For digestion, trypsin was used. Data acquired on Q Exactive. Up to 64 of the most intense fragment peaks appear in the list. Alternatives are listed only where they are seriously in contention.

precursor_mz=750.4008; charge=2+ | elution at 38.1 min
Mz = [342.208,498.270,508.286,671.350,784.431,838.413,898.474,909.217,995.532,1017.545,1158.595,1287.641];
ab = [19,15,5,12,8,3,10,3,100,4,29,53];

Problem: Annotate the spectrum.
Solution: {"508.29": "y4", "671.35": "y5", "784.43": "y6", "898.47": "y7", "995.53": "y8", "498.27": "y8 2+", "1158.60": "y9", "1287.64": "y10", "342.21": "b3"}

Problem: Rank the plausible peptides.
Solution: LVEYPNLYGYLR [99%]